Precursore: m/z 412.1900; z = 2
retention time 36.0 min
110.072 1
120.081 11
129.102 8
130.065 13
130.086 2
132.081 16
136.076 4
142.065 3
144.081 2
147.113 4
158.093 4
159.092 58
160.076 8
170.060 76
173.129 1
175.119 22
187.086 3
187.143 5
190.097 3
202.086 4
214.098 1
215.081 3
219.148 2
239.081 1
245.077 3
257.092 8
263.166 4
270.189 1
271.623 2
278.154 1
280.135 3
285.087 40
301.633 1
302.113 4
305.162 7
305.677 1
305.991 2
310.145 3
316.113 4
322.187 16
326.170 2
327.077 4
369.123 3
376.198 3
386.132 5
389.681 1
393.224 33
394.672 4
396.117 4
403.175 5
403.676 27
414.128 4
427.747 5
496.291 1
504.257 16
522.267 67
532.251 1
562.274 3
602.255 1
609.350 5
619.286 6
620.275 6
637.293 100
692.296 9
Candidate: WDEAFR - 99%
Elemental formula: C38H50N10O11 | Precursor mass error: -0.7 ppm | Matched intensity: 57% | Backbone bonds with an ion: 5 of 5 | Source protein: DNA repair nuclease/redox regulator APEX1 (APEX1, P27695) | Position in protein: 188-193 | Neutral mass: 822.365 Da
Fragment annotation: 120.081 F immonium | 158.093 y1-NH3 | 159.092 W immonium | 175.119 y1 | 245.077 internal DE | 302.113 b2 | 305.162 y2-NH3 | 310.145 y5-H2O^2+ | 316.113 internal DEA | 322.187 y2 | 376.198 y3-NH3 | 393.224 y3 | 403.676 prec-NH3^2+ | 504.257 y4-H2O | 522.267 y4 | 619.286 y5-H2O | 637.293 y5

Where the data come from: Biological source: Homo sapiens. Digestion protease: trypsin. Precursor fragmentation: HCD.